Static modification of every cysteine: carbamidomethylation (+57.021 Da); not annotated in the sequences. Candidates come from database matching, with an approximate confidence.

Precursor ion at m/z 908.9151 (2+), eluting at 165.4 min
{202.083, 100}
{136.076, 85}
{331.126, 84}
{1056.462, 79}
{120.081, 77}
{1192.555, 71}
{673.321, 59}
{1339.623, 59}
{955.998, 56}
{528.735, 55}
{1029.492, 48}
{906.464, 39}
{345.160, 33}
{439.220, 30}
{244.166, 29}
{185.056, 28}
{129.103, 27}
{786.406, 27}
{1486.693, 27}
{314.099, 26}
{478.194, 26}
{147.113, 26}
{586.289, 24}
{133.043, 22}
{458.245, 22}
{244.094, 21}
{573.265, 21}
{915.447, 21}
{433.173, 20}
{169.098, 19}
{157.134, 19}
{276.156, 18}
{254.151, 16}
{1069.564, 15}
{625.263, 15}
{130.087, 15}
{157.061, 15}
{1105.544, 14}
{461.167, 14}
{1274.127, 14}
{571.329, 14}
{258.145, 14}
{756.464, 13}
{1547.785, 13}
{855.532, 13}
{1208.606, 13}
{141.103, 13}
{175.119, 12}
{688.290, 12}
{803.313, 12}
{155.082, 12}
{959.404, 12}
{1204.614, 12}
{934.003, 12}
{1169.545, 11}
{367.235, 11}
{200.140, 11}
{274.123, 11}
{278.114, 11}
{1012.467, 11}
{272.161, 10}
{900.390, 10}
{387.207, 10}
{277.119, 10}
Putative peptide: SNEFFYNEISFYEK
Posterior probability: 99%
Chemical formula: C86H113N17O27; Calculated monoisotopic mass: 1815.7992 Da; Mass error: +9.1 ppm; Species: Bombyx mori; Neutral mass: 1815.816 Da; Order not fixed by the main ion series: S1-N2
Fragment assignments:
120.08 → imm(F)
129.10 → y(1)-H2O
130.09 → y(1)-NH3
136.08 → imm(Y)
147.11 → y(1)
185.06 → b(2)-NH3
202.08 → b(2)
244.09 → int NE
258.15 → y(2)-H2O
276.16 → y(2)
277.12 → int EF
278.11 → int YN
314.10 → b(3)-NH3
331.13 → b(3)
439.22 → y(3)
461.17 → b(4)-NH3
478.19 → b(4)
586.29 → y(4)
625.26 → b(5)
673.32 → y(5)
786.41 → y(6)
900.39 → precursor-NH3++
915.45 → y(7)
1012.47 → y(8)-NH3
1029.49 → y(8)
1192.56 → y(9)
1339.62 → y(10)
1486.69 → y(11)

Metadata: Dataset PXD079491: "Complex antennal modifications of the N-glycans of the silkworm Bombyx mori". The biological source of the sample is Bombyx mori. Experimental condition: extract: HILIC glycopeptide enrichment, trypsin in-solution digest. Enzymatic digestion was performed using trypsin. Fragmentation: HCD; instrument: Q Exactive HF.